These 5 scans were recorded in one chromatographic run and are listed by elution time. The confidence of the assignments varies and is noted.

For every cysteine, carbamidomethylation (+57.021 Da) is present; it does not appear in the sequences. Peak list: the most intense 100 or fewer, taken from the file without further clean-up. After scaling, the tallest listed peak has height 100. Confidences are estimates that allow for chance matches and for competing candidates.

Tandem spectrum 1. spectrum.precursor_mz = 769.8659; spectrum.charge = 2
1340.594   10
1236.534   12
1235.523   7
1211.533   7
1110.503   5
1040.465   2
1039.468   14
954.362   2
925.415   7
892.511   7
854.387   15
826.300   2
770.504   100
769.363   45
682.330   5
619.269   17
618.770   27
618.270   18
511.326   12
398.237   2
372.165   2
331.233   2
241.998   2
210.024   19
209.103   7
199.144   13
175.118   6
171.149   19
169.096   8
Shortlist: {"VVETANAGN[Deamidated]MYVNR": "95%"}
Explained intensity: 26% | Neutral mass: 1537.717 Da
Fragment ions: 175.118 y1 +R; 682.330 y5; 854.387 y7 +GN[Deamidated]; 925.415 y8 +A; 1039.468 y9 +N; 1110.503 y10 +A; 1211.533 y11 +T; 1340.594 y12 +E; 199.144 b2 +VV; 171.149 a2; 1040.465 y9 13C

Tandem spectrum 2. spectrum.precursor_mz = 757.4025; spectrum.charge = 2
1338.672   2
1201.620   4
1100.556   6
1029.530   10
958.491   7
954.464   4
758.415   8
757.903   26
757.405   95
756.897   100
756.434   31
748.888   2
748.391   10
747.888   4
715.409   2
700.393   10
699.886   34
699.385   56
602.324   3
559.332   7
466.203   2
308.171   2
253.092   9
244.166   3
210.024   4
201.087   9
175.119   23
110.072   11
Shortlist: {"DHGGVIFLDIRDR picked at isotope +1": "80%", "another sequence or form": "20%"}
Neutral mass: 1512.790 Da (M+1 peak)
Fragment ions: 175.119 y1 +R; 559.332 y4 +IRD; 699.385 y12++; 253.092 b2 +DH; 466.203 b5 +GGV; 954.464 b9; 1338.672 b12 +IRD; 747.888 parent-H2O++; 748.391 parent-NH3++; 756.897 parent++; 110.072 immonium H; 699.886 y12++ 13C; 700.393 y12++ 13C2; 748.888 parent-NH3++ 13C; 757.405 parent++ 13C; 757.903 parent++ 13C2

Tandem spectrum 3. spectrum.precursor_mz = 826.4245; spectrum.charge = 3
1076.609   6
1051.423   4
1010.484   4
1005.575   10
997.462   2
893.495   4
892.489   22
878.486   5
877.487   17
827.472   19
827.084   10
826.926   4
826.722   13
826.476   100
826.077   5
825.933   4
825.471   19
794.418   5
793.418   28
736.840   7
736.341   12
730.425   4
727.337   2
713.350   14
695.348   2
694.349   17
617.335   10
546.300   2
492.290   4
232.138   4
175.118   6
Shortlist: {"HIGTELGTGMSTSQALVVSDFLGR picked at isotope +1": "90%"}
Explained intensity: 36% | Neutral mass: 2476.252 Da (M+1 peak)
Fragment ions: 175.118 y1 +R; 232.138 y2 +G; 492.290 y4 +FL; 694.349 y6 +SD; 793.418 y7 +V; 892.489 y8 +V; 1005.575 y9 +L; 1076.609 y10 +A; 997.462 b10; 736.341 b15++; 727.337 b15-H2O++; 695.348 y6 13C; 736.840 b15++ 13C; 794.418 y7 13C; 893.495 y8 13C

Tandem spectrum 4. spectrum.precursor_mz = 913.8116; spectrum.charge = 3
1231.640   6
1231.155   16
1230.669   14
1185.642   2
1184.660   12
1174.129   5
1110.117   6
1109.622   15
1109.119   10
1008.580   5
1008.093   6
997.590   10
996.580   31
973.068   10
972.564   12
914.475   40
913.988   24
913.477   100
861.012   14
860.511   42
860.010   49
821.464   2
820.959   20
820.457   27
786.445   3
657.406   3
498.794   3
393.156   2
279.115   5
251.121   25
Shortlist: {"MFNESDAPQPPKVLSTPLEIAANLR picked at isotope +1": "90%"}
Explained intensity: 69% | Neutral mass: 2738.413 Da (M+1 peak)
Fragment ions: 657.406 y6; 786.445 y7 +E; 996.580 y9 +PL; 498.794 y9++; 1184.660 y11 +ST; 860.010 y16++; 972.564 y18++ +PQ; 1008.093 y19++ +A; 1109.119 y21++ +SD; 279.115 b2 +MF; 393.156 b3 +N; 251.121 a2; 913.477 parent+++; 860.511 y16++ 13C; 861.012 y16++ 13C2; 973.068 y18++ 13C; 997.590 y9 13C; 1109.622 y21++ 13C; 1110.117 y21++ 13C2

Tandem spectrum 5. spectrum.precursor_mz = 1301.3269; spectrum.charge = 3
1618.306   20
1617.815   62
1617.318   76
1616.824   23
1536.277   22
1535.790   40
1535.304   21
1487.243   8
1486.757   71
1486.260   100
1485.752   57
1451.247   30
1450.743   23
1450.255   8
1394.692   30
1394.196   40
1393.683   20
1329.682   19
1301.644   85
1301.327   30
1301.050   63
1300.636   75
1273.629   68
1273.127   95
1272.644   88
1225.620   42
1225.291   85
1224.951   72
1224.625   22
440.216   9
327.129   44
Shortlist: {"DLPNDIYVAIEIPAN[Deamidated]HAPIKYEIDKDSDTLFVDR picked at isotope +1": "30%", "DLPNDIYVAIEIPANHAPIKYEIDKDSDTLFVDR picked at isotope +2": "25%", "another sequence or form": "45%"}
Neutral mass: 3900.959 Da (M+1 peak)
Fragment ions for the leading candidate: 1224.625 y21++; 1273.127 y22++ +P; 1329.682 y23++ +I; 1394.196 y24++ +E; 1450.743 y25++ +I; 1617.318 y28++ +YVA; 1224.951 y32+++; 440.216 b4; 327.129 int(PND); 1225.291 y32+++ 13C; 1225.620 y32+++ 13C2; 1273.629 y22++ 13C; 1394.692 y24++ 13C; 1451.247 y25++ 13C; 1617.815 y28++ 13C; 1618.306 y28++ 13C2

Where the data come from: Sample: Pseudomonas putida KT2440. Conditions of this sample: strain: PaW85 (KT2440 isogenic); material: whole cells; genotype: truA deletion; medium: M9 glucose + casamino acids; time: mid-log phase. Proteins were proteolysed with trypsin. Spectra from LTQ Orbitrap XL.